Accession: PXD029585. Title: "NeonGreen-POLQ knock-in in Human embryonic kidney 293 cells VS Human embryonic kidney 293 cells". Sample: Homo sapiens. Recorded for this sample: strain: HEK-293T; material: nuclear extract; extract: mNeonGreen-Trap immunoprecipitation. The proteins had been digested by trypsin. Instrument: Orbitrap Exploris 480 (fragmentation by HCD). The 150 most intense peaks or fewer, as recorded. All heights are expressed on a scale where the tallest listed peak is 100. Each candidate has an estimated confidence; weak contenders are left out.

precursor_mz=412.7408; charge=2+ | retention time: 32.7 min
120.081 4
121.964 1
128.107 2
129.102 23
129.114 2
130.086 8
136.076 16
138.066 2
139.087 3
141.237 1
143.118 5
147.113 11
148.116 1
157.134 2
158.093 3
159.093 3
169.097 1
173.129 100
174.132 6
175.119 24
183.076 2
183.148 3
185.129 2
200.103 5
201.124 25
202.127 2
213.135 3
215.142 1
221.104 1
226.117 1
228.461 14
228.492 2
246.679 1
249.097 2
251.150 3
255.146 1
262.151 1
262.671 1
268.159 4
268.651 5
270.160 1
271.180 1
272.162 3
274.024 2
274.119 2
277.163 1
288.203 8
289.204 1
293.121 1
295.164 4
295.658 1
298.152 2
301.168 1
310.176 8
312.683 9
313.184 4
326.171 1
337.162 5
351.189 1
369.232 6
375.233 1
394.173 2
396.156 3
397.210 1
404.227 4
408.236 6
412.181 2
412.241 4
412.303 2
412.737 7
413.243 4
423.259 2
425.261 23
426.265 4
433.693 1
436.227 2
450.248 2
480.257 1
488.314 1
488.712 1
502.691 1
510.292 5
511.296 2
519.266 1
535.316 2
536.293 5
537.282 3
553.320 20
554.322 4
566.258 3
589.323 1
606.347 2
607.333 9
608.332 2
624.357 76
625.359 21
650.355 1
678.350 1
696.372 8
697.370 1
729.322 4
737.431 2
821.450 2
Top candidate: SLAQHLR, probability 99%
Modifications: none
Elemental formula: C35H61N13O10
Theoretical neutral mass: 823.4664 Da
Cleavages seen: 5 of 6
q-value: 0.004
Species: Homo sapiens
Identified fragments: 175.119 is y1 | 288.203 is y2 | 425.261 is y3 | 553.320 is y4 | 277.163 is y4++ | 624.357 is y5 | 312.683 is y5++ | 201.124 is b2 | 272.162 is b3 | 537.282 is b5 | 650.355 is b6 | 158.093 is y1-NH3 | 271.180 is y2-NH3 | 408.236 is y3-NH3 | 536.293 is y4-NH3 | 268.651 is y4-NH3++ | 607.333 is y5-NH3 | 519.266 is b5-H2O | 173.129 is a2 | 404.227 is prec-NH3++ | 412.737 is prec++ | 157.134 is int. LA-CO | 185.129 is int. LA | 200.103 is int. AQ | 251.150 is int. HL | 313.184 is int. LAQ | 337.162 is int. AQH | 450.248 is int. LAQH | 129.114 is imm R | 174.132 is a2 M+1 | 202.127 is b2 M+1 | 289.204 is y2 M+1 | 426.265 is y3 M+1 | 554.322 is y4 M+1 | 608.332 is y5-NH3 M+1 | 625.359 is y5 M+1